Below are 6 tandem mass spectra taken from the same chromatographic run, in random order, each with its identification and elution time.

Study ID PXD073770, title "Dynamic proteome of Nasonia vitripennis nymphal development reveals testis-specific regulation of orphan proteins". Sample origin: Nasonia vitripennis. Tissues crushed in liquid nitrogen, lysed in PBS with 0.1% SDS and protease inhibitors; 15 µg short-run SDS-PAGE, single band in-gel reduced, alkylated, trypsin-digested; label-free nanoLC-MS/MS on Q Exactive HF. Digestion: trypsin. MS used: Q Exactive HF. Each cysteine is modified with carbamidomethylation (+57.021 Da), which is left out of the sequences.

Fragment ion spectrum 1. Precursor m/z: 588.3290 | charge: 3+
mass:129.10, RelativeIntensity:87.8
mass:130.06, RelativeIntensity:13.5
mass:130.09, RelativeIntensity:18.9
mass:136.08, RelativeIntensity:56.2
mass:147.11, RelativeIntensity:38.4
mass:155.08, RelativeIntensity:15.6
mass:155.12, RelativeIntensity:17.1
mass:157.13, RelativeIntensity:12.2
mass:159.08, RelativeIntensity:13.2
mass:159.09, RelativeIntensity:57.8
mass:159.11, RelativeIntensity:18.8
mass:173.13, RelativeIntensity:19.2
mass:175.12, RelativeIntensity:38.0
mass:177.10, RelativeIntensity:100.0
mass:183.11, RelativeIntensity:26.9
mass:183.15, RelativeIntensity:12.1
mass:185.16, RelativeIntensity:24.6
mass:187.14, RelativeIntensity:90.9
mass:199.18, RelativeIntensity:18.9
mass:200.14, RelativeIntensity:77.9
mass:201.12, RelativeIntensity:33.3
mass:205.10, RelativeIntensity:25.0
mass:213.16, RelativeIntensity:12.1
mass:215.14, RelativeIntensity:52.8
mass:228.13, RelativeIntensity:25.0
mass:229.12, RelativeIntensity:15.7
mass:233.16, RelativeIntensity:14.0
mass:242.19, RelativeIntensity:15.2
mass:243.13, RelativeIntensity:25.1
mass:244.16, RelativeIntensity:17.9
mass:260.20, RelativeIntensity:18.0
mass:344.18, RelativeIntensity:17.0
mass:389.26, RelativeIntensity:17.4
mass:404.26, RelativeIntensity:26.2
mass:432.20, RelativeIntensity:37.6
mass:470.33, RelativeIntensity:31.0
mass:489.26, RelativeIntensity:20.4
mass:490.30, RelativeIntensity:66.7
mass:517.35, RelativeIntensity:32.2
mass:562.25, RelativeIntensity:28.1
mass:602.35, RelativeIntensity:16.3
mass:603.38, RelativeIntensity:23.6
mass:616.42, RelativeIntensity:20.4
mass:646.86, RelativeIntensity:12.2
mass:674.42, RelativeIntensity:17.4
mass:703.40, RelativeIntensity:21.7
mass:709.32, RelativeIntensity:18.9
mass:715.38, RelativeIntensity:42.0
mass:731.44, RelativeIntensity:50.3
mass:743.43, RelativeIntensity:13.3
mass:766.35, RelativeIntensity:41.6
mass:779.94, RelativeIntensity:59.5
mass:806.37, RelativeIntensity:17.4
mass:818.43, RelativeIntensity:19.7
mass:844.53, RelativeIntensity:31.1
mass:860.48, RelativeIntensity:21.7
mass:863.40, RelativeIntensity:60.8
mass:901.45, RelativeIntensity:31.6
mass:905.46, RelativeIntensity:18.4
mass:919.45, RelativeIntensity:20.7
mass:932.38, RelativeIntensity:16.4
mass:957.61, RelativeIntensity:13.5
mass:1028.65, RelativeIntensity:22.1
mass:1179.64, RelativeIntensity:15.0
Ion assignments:
ion	m/z
y1	175.12
a2	177.10
b2	205.10
y3	404.26
y4	517.35
y5	616.42
y6	731.44
y14^2+	779.94
b8	806.37
y7	844.53
b9	919.45
y8	957.61
y9	1028.65
Possible sequences:
1) GFGTDEKAIIDVLTKR - 99%
Likely interfering peptide: TITLEVEASDTIENVK (3+, m/z 587.98): y1 147.11, b2 215.14, y4 489.26, y5 602.35, y6 703.40, y8 905.46
Recorded at 73.0 min

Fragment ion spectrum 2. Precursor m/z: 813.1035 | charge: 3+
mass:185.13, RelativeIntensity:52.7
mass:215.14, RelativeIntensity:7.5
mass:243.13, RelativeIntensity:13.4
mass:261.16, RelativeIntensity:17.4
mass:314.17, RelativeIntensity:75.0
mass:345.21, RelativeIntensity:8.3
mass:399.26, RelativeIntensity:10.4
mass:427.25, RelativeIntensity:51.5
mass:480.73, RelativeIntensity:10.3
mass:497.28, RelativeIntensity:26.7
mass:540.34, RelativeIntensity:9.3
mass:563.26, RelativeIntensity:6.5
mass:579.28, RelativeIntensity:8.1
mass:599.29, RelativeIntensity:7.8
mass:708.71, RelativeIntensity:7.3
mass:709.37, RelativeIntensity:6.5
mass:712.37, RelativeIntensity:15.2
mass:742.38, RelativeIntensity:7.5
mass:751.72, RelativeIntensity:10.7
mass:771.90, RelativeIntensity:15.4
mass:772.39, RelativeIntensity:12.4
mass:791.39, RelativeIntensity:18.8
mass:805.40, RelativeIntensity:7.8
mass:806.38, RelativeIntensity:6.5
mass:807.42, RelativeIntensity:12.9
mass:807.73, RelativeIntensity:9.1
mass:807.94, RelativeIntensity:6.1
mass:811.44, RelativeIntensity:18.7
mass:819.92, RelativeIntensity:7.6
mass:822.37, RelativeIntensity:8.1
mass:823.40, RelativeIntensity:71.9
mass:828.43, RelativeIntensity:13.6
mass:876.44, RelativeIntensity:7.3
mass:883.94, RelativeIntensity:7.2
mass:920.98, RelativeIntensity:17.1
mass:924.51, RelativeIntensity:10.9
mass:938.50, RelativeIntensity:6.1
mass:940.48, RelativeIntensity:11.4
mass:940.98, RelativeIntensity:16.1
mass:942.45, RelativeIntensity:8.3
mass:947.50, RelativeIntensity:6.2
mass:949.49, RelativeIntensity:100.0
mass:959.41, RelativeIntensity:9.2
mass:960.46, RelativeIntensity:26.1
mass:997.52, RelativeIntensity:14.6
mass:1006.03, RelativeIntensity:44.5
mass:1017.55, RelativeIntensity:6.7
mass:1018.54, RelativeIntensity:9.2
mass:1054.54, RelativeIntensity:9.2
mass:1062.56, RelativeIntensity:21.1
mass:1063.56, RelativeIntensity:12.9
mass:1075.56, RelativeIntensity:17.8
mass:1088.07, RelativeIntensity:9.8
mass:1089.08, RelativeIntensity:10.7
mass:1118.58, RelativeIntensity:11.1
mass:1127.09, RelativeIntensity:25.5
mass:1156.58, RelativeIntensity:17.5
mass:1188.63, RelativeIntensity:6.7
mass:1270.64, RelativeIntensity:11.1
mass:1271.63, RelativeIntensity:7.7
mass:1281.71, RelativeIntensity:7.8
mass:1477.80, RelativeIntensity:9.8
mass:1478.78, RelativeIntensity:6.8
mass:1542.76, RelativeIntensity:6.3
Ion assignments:
ion	m/z
b2	185.13
internal IE-CO	215.14
internal IE	243.13
y2	261.16
b3	314.17
a4	399.26
b4	427.25
y8^2+	480.73
y4	497.28
b5	540.34
internal PNDHV	563.26
y20^3+	708.71
y21^3+	751.72
y14^2+	771.90
y7-H2O	805.40
y7-NH3	806.38
precursor-NH3^3+	807.42
y15-NH3^2+	819.92
y7	823.40
y15^2+	828.43
y16-NH3^2+	883.94
y17^2+	920.98
y18-H2O^2+	940.48
y18-NH3^2+	940.98
y8-H2O	942.45
y18^2+	949.49
y8	960.46
y19-NH3^2+	997.52
y19^2+	1006.03
y20^2+	1062.56
b21^2+	1089.08
y21-NH3^2+	1118.58
y21^2+	1127.09
y10	1156.58
y11	1270.64
b13	1281.71
y14	1542.76
Possible sequences:
1) AIELLGGQLGSKNPVHPNDHVNK - 99%
Likely interfering peptide: RNDNVLVLCETYHQDM[Oxidation]SPTK (3+, m/z 812.71): y3 345.21, y5 579.28, b5 599.29, b6 712.37, b7 811.44, y7 822.37
Recorded at 42.8 min

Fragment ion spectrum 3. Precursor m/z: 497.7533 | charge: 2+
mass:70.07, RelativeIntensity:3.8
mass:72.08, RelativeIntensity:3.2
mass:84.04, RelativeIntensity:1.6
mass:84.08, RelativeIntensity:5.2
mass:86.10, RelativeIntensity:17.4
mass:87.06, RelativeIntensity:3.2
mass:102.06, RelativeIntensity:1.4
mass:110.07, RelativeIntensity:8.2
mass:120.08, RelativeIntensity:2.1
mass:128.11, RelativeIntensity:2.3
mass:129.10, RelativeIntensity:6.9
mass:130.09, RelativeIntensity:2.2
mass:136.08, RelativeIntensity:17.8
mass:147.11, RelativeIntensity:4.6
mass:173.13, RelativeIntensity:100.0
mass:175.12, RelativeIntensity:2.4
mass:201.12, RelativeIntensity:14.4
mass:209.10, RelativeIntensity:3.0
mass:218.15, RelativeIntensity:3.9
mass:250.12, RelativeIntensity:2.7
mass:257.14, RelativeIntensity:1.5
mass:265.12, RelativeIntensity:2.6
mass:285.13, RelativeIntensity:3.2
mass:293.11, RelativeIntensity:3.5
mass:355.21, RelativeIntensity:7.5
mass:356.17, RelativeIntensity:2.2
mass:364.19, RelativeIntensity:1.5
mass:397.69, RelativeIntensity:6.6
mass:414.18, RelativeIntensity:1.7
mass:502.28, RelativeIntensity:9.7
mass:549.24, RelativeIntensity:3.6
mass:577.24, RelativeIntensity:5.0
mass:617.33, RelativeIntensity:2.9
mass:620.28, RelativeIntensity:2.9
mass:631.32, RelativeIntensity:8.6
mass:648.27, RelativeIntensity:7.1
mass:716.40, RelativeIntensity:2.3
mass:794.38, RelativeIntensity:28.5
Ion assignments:
ion	m/z
E-H2O immonium	84.04
K-NH3 immonium	84.08
L/I immonium	86.10
E immonium	102.06
H immonium	110.07
F immonium	120.08
y1-H2O	129.10
y1-NH3	130.09
Y immonium	136.08
y1	147.11
a2	173.13
b2	201.12
internal HA	209.10
y2	218.15
internal FH-CO	257.14
internal YE-CO	265.12
internal FH	285.13
internal YE	293.11
y3	355.21
internal FHA	356.17
b3	364.19
y6^2+	397.69
internal EFH	414.18
y4	502.28
internal YEFH	577.24
y5	631.32
y6	794.38
Possible sequences:
1) SIYEFHAK - 99%
Recorded at 29.5 min

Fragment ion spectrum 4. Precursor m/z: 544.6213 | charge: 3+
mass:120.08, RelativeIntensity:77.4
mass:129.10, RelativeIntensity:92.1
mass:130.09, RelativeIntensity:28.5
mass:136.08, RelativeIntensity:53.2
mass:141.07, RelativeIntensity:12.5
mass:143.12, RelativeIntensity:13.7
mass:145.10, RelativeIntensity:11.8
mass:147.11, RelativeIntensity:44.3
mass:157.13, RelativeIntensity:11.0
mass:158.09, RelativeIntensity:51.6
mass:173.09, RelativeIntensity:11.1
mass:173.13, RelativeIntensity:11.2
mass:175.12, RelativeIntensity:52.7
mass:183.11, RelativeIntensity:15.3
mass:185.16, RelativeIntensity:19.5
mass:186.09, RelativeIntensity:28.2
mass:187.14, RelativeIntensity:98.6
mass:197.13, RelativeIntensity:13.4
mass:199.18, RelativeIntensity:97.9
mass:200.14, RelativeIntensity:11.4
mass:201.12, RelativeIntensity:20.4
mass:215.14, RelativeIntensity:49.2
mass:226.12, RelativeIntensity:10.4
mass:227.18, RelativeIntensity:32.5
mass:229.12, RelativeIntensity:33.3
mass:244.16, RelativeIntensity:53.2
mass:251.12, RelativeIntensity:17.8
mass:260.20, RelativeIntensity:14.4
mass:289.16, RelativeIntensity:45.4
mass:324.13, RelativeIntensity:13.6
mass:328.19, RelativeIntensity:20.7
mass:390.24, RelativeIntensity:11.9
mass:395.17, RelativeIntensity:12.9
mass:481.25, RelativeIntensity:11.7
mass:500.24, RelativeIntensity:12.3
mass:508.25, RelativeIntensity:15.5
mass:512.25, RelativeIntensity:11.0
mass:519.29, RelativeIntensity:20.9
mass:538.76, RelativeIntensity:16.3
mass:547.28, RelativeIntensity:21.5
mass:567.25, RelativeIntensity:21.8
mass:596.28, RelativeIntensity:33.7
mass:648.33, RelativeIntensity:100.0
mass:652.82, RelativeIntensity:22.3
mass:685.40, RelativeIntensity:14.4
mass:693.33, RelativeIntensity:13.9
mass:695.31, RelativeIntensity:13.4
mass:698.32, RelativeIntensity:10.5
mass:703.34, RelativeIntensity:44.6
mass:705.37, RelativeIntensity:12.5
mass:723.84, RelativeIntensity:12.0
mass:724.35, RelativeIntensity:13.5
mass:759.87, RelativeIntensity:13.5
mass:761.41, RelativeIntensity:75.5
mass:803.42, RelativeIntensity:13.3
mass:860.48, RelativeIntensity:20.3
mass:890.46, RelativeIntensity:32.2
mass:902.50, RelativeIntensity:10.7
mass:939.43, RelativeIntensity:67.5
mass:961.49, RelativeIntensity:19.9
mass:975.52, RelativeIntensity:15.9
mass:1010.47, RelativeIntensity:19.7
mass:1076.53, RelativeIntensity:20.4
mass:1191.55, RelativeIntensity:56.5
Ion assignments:
ion	m/z
y1-NH3	158.09
y1	175.12
a2	199.18
b2	227.18
y3	390.24
y8^2+	481.25
y4	519.29
y9^2+	538.76
y10^2+	596.28
y5	648.33
y11^2+	652.82
y12^2+	703.34
y6	761.41
y7	890.46
y8	961.49
y9	1076.53
y10	1191.55
Possible sequences:
1) LLTLDDAEIEESKR - 99%
Recorded at 52.7 min

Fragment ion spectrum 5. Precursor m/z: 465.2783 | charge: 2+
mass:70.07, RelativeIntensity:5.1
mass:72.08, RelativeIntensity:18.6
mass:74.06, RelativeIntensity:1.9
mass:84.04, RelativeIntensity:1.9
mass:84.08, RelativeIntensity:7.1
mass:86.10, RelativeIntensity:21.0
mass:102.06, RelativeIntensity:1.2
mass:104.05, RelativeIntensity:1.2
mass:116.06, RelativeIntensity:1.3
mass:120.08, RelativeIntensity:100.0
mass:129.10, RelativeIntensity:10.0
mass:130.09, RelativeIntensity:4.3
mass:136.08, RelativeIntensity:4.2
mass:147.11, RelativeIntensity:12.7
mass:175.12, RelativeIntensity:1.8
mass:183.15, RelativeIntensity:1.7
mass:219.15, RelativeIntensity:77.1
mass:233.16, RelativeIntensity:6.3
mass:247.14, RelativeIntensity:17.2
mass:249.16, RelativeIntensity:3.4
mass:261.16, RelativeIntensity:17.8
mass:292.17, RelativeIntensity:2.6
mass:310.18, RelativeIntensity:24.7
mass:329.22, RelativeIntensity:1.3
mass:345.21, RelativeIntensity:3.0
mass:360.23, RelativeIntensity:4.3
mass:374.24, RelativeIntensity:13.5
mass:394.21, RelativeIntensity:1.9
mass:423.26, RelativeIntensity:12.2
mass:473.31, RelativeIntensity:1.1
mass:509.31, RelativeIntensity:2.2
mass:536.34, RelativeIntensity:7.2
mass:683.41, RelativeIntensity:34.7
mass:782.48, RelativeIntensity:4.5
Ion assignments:
ion	m/z
V immonium	72.08
K-NH3 immonium	84.08
L/I immonium	86.10
F immonium	120.08
y1-H2O	129.10
y1-NH3	130.09
Y immonium	136.08
y1	147.11
a2	219.15
internal FL-CO	233.16
b2	247.14
internal FL	261.16
y2-H2O	292.17
y2	310.18
internal VFL	360.23
internal FLL	374.24
b3	394.21
y3	423.26
internal VFLL	473.31
y4	536.34
y5	683.41
y6	782.48
Possible sequences:
1) FVFLLYK - 99%
Recorded at 80.2 min

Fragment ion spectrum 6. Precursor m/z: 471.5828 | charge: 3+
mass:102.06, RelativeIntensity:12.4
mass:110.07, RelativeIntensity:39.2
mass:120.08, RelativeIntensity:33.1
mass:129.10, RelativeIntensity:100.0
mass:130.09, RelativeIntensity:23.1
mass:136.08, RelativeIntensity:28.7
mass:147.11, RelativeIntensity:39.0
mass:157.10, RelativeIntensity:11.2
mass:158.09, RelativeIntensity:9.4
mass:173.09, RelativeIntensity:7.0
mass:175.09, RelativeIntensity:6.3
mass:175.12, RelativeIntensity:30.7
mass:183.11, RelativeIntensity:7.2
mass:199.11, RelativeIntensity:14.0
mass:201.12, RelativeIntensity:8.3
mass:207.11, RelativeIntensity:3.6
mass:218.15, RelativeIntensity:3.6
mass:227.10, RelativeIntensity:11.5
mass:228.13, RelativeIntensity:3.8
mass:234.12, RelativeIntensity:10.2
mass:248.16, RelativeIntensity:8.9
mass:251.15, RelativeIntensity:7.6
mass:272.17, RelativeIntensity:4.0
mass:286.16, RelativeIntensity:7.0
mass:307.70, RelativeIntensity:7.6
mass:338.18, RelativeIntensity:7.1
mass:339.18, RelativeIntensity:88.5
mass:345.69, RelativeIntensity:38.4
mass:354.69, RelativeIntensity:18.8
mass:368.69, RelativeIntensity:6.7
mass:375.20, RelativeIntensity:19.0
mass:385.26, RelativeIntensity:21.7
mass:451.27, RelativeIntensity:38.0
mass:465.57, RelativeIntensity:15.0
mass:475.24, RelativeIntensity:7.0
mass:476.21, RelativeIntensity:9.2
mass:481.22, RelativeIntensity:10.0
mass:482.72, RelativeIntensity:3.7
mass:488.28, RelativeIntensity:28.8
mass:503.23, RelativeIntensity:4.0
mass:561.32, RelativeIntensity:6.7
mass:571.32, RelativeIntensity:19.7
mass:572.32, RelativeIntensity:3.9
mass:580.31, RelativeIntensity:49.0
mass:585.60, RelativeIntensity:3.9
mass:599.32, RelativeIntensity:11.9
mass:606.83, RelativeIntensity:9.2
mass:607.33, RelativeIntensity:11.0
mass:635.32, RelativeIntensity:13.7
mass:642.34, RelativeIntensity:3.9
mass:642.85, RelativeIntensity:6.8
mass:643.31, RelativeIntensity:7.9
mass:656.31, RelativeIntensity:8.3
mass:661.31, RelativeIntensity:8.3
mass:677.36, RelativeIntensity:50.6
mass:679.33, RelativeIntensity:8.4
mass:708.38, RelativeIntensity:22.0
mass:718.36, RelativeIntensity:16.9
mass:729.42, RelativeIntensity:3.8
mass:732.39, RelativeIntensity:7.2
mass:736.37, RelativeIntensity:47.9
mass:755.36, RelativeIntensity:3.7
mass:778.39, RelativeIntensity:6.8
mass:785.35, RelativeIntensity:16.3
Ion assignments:
ion	m/z
a1	102.06
H immonium	110.07
Y immonium	136.08
y1-NH3	158.09
a2	173.09
y1	175.12
internal PE-CO	199.11
internal PE	227.10
y2	338.18
y5^2+	339.18
b6^2+	368.69
y3	451.27
precursor-H2O^3+	465.57
a5	571.32
y4	580.31
b5	599.32
y9^2+	606.83
y9^2+ isotope	607.33
y10^2+	642.34
y5	677.36
a6	708.38
b6-H2O	718.36
b6	736.37
Possible sequences:
1) EALREHPELYR - 99%
Recorded at 25.3 min